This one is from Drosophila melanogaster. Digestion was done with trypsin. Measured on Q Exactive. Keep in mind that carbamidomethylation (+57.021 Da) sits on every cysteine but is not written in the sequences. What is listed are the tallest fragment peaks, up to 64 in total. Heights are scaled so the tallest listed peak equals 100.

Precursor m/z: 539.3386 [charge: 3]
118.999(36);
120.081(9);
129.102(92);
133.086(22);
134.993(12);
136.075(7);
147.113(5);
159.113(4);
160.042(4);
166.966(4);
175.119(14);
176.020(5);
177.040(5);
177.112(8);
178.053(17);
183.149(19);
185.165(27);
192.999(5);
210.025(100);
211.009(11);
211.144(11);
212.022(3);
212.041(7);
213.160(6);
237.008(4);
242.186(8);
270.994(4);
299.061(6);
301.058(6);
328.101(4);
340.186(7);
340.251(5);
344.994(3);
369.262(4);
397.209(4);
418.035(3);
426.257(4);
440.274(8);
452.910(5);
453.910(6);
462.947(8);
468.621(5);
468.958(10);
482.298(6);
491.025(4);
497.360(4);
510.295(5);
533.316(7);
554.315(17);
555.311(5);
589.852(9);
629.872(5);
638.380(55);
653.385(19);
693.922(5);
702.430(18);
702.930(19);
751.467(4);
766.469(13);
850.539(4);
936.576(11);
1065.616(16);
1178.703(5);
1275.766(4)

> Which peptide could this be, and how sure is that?
VIKPLEGLLVNHKR
Confidence in the match: 0.99
Runners-up: -

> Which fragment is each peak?
175.119 y1+
185.165 a2+
211.144 b4-NH3++
213.160 b2+
340.186 internal PLE
397.209 internal PLEG
440.274 y3+
468.621 y12+++
510.295 internal PLEGL
533.316 y9++
554.315 y4+
589.852 y10++
629.872 y11-NH3++
638.380 y11++
653.385 y5+
693.922 y12-NH3++
702.430 y12++
702.930 y12++ iso1
766.469 y6+
850.539 b8+
936.576 y8+
1065.616 y9+
1178.703 y10+
1275.766 y11+